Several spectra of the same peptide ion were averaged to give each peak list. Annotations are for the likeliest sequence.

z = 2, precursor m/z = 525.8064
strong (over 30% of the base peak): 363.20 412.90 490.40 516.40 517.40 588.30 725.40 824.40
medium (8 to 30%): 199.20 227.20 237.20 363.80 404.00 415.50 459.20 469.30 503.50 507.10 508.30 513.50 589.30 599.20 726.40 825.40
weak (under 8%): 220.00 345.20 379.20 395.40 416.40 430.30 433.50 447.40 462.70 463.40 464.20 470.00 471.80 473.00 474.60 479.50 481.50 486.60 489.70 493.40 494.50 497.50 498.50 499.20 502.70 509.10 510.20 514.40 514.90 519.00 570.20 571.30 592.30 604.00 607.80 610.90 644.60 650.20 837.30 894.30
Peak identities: {"199.20": "a2", "227.20": "b2", "345.20": "y3", "363.20": "y6(2+)", "412.90": "y7(2+)", "459.20": "y4", "463.40": "b4", "469.30": "y8(2+)", "516.40": "prec-18(2+)", "570.20": "y5-18", "588.30": "y5", "589.30": "y5 iso1", "592.30": "b5", "725.40": "y6", "726.40": "y6 iso1", "824.40": "y7", "825.40": "y7 iso1"}
Best candidate: IIVHENGIR
Confidence: 0.99
Competing matches: none in contention
Calculated monoisotopic mass: 1049.5982 Da | Intensity explained: 55% | From protein: Uncharacterized mitochondrial carrier C19G12.05 (SPAC19G12.05, O13844) | Location: 152-160 | Species: Schizosaccharomyces pombe | Residues whose order the peaks leave open: G7-R9

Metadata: The origin of the sample is Schizosaccharomyces pombe. Fragmentation by CID. MS2 resolution: low (0.5 m/z tolerance).